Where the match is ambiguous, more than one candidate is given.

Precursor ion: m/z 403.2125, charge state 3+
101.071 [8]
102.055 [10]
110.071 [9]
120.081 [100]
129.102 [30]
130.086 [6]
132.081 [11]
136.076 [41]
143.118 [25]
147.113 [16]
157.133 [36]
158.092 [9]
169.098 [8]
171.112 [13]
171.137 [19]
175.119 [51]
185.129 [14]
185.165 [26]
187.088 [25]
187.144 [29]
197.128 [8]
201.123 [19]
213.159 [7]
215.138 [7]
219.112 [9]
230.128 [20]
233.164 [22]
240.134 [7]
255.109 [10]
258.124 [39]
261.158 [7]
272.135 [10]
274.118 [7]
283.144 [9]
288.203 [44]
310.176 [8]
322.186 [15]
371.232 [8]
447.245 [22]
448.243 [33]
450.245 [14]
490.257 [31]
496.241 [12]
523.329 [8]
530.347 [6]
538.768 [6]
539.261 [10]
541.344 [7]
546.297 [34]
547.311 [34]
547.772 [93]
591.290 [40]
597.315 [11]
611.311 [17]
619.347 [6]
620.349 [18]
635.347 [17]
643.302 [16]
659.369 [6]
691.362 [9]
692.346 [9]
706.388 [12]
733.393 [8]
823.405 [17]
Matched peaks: y1 175.119 | y2 322.186 | y3 450.245 | y4 597.315 | y6 823.405 | y7++ 490.257 | y8++ 547.772 | b5 611.311 | y1-NH3 158.092 | y8-H2O++ 538.768 | y8-NH3++ 539.261 | a2 201.123 | imm. Q 101.071 | imm. E 102.055 | imm. F 120.081
Best hit: IDRPEFQFR, secure
Modified residues: none | Elemental formula: C55H82N16O15 | Precursor mass error: +0.9 ppm | Share of listed intensity explained: 33%

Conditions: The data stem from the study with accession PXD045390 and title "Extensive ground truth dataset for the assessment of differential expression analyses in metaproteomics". The digest was prepared with trypsin. Instrument: Orbitrap Exploris 480 (fragmentation by HCD).